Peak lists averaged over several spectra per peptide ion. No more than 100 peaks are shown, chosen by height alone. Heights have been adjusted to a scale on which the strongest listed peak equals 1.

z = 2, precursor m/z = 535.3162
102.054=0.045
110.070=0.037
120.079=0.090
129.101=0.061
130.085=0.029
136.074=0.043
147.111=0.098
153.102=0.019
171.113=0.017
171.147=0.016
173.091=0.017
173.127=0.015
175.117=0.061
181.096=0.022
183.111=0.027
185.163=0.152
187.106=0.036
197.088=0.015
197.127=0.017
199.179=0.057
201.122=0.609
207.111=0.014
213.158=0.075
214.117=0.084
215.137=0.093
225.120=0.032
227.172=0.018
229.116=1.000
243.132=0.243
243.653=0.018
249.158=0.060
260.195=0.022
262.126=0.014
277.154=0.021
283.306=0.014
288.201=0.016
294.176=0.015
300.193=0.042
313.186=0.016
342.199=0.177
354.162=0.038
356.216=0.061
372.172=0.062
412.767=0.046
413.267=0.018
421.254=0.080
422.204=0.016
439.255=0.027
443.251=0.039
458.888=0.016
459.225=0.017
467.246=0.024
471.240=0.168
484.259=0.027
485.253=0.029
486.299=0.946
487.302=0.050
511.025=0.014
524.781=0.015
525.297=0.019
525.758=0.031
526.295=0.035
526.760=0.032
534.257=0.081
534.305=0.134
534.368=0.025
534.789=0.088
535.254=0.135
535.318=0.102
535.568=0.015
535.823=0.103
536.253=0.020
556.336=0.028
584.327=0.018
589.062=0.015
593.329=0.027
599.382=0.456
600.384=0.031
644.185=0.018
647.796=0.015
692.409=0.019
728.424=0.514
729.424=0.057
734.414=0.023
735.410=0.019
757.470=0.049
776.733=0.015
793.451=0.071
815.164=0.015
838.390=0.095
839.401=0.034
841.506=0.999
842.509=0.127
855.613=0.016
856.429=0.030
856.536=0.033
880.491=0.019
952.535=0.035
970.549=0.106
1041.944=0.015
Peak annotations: E immonium 102.05, y1 175.12, int TI-H2O 197.13, a2 201.12, int TI 215.14, int EL-H2O 225.12, b2 229.12, int EL 243.13, y4^2+ 243.65, y2 288.20, y5^2+ 300.19, b3 342.20, int ELE-H2O 354.16, int LEI 356.22, int ELE 372.17, y7^2+ 421.25, a4 443.25, b4 471.24, int ELEI 485.25, y4 486.30, y4 iso1 487.30, parent^2+ 535.32, parent^2+ iso1 535.82, a5 556.34, b5 584.33, y5 599.38, y5 iso1 600.38, y6 728.42, y6 iso1 729.42, y7 841.51, y7 iso1 842.51, y8-H2O 952.54, y8 970.55
Putative peptide: VELEIPTIR
Probability: 0.99
Mods: none; Elemental formula: C48H84N12O15; Theoretical neutral mass: 1068.6179 Da; Share of listed intensity explained: 72%; Bonds covered: 7 of 8

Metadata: The biological source of the sample is Mus musculus. Tandem mass spectra were obtained by HCD.